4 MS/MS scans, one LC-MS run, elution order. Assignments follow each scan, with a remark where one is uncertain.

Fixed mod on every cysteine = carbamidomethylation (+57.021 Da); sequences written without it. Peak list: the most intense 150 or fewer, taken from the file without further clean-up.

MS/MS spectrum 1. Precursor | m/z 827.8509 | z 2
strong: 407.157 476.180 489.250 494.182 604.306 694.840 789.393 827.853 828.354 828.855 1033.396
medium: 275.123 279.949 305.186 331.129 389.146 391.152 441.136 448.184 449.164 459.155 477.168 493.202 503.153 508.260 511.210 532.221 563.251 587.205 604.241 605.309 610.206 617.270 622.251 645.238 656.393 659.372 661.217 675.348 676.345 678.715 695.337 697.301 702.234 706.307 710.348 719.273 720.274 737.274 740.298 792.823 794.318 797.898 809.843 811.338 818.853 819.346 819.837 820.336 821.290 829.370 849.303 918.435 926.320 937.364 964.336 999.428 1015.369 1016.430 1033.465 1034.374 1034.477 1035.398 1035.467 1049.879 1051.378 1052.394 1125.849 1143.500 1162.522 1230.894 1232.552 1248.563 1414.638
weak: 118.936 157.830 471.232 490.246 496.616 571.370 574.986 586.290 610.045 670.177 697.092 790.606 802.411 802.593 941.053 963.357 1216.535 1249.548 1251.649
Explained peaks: 305.19 is y3 +ASK, 604.31 is y5 +PW(+15.99), 675.35 is y6 +A, 789.39 is y7 +N, 918.44 is y8 +E, 1033.47 is y9 +D, 1248.56 is y11 +SQ, 706.31 is y12++ +Y, 407.16 is b3 +ENY, 494.18 is b4 +S, 622.25 is b5 +Q, 737.27 is b6 +D, 1051.38 is b9 +ENA, 489.25 is y4-H2O, 586.29 is y5-H2O, 1016.43 is y9-NH3, 1143.50 is y10-H2O, 697.30 is y12-H2O++, 389.15 is b3-H2O, 476.18 is b4-H2O, 477.17 is b4-NH3, 604.24 is b5-H2O, 719.27 is b6-H2O, 849.30 is b7-NH3, 1033.40 is b9-H2O, 1034.37 is b9-NH3, 818.85 is precursor-H2O++, 819.35 is precursor-NH3++, 827.85 is precursor++, 493.20 is NYSQ internal, 605.31 is y5 M+1, 676.35 is y6 M+1, 828.35 is precursor++ M+1, 828.86 is precursor++ M+2, 1034.48 is y9 M+1
Peptide candidates:
* ENYSQDENAPW(+15.99)ASK (confidence 60%)
* ENYSQDENAP(+15.99)WASK (confidence 10%)
The peaks do not settle the modification site.

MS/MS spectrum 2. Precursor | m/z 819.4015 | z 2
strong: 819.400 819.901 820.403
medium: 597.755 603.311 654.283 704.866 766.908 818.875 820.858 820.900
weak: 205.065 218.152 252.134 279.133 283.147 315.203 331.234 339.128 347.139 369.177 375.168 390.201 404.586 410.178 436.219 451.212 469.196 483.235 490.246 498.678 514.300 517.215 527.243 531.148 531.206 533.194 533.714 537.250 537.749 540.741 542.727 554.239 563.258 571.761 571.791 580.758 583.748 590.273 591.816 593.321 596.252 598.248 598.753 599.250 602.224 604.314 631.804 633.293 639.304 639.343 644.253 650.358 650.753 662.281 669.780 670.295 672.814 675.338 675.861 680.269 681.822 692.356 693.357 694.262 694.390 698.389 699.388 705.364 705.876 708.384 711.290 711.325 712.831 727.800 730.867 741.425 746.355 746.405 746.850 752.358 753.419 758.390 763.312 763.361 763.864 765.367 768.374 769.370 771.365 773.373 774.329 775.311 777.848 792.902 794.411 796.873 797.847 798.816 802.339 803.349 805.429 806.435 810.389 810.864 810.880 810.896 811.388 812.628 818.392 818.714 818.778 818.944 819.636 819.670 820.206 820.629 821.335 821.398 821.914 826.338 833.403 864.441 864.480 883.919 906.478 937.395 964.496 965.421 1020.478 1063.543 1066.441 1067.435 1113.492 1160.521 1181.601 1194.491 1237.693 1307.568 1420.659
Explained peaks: 218.15 is y2 +AK, 331.23 is y3 +I, 864.48 is y7, 639.34 is y10++ +RQE, 704.87 is y11++ +M, 517.22 is b4, 774.33 is b6 +QE, 937.40 is b7 +Y, 469.20 is b7++, 1066.44 is b8 +E, 533.71 is b8++, 1194.49 is b9 +Q, 597.76 is b9++, 1307.57 is b10 +L, 654.28 is b10++, 1420.66 is b11 +I, 746.36 is b12++ +A, 810.39 is precursor-H2O++, 810.88 is precursor-NH3++, 819.40 is precursor++, 705.36 is y11++ M+1, 746.85 is b12++ M+1, 811.39 is precursor-NH3++ M+1, 819.90 is precursor++ M+1, 820.40 is precursor++ M+2, 820.90 is precursor++ M+3, 1067.44 is b8 M+1
Peptide candidates:
* NDMRQEYEQLIAK (confidence 99%)
Calculated mass: 1636.7879 Da
Precursor mass error: +0.3 ppm
Organism: Homo sapiens
Order taken from the database: N1-D2, Q5-E6

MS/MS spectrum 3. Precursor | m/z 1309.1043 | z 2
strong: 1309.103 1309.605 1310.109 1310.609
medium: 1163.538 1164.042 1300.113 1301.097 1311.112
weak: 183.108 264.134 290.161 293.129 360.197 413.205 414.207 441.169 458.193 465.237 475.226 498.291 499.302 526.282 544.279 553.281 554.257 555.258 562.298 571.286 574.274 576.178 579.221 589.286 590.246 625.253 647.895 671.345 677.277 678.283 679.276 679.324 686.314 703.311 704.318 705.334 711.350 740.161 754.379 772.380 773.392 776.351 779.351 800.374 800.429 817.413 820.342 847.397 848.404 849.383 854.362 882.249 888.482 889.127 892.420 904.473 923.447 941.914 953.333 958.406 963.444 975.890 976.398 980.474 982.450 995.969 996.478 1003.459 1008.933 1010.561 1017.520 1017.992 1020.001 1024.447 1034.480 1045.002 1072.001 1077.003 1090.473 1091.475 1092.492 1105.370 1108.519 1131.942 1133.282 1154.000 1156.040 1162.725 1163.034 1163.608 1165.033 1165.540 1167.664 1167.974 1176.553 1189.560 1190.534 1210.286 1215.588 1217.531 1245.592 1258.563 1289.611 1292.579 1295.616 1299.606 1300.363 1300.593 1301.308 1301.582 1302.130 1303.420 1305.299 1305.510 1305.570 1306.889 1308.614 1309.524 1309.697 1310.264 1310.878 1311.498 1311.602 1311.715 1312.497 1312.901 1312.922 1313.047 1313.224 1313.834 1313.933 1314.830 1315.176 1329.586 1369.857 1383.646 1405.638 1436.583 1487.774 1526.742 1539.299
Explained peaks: 360.20 is y3 +ANR, 475.23 is y4 +D, 590.25 is y5 +D, 677.28 is y6 +S, 776.35 is y7 +V, 847.40 is y8 +A, 1090.47 is y10 +NE, 1189.56 is y11 +V, 1163.54 is y21++, 589.29 is b5, 817.41 is b7 +N(+0.98)L, 980.47 is b8 +Y, 1329.59 is b11 +AYD, 458.19 is y4-NH3, 958.41 is y9-H2O, 571.29 is b5-H2O, 686.31 is b6-H2O, 800.37 is b7-NH3, 963.44 is b8-NH3, 1034.48 is b9-NH3, 264.13 is a2, 1300.11 is precursor-H2O++, 1300.59 is precursor-NH3++, 1309.10 is precursor++, 526.28 is PSLN(+0.98)L internal, 678.28 is y6 M+1, 1091.48 is y10 M+1, 1164.04 is y21++ M+1, 1301.10 is precursor-NH3++ M+1, 1309.61 is precursor++ M+1, 1310.11 is precursor++ M+2, 1310.61 is precursor++ M+3
Peptide candidates:
* QYPSLN(+0.98)LYAYDVVNEAVSDDANR (confidence 90%)
Calculated mass: 2616.1980 Da
Precursor mass error: -1.5 ppm
Organism: Acetivibrio thermocellus
Order taken from the database: Q1-Y2, P3-L5, N6-L7, A9-D11, N14-E15, A21-R23

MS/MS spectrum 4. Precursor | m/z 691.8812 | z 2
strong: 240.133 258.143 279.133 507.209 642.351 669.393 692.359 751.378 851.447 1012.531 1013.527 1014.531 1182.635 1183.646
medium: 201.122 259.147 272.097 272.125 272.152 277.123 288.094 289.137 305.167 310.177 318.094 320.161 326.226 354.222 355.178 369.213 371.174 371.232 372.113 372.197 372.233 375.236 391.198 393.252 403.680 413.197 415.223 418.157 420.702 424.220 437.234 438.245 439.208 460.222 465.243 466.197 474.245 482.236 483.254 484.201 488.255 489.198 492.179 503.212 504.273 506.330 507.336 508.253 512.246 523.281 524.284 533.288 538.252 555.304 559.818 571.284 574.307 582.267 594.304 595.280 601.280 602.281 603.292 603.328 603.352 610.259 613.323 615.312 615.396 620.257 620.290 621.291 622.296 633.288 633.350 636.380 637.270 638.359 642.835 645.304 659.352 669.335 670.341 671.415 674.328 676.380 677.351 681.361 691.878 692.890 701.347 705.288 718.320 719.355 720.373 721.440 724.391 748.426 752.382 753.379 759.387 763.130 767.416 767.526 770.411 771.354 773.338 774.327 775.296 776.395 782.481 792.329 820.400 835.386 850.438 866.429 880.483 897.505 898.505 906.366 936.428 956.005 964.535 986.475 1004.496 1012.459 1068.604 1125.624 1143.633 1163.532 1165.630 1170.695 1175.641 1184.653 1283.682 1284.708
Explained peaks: 393.25 is y3 +VFK, 506.33 is y4 +L, 669.39 is y5 +Y, 782.48 is y6 +L, 897.51 is y7 +D, 1012.53 is y8 +N(+0.98), 1125.62 is y9 +I, 1182.64 is y10 +G, 1283.68 is y11 +T, 642.35 is y11++, 201.12 is b2 +VT, 258.14 is b3 +G, 371.23 is b4 +I, 601.28 is b6 +N(+0.98)D, 375.24 is y3-H2O, 880.48 is y7-NH3, 633.35 is y11-H2O++, 240.13 is b3-H2O, 691.88 is precursor++, 507.21 is N(+0.98)DLY internal, 259.15 is b3 M+1, 372.23 is b4 M+1, 898.51 is y7 M+1, 1013.53 is y8 M+1, 1014.53 is y8 M+2, 1183.65 is y10 M+1, 1184.65 is y10 M+2
Peptide candidates:
* VTGIN(+0.98)DLYLVFK (confidence 99%)
Calculated mass: 1381.7493 Da
Precursor mass error: -1.1 ppm
Organism: Acetivibrio thermocellus
Order taken from the database: V10-K12

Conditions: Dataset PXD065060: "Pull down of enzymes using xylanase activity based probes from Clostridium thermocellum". Species: Acetivibrio thermocellus DSM 2360. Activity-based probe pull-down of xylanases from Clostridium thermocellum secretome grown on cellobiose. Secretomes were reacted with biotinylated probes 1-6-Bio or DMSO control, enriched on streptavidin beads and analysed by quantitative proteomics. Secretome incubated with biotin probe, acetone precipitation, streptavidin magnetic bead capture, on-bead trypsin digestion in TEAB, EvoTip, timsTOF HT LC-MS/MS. Sample details: strain: DSM 2360; material: secretome; medium: MTC medium with cellobiose. Peptides were generated by digestion with trypsin. Instrument for these spectra: timsTOF HT.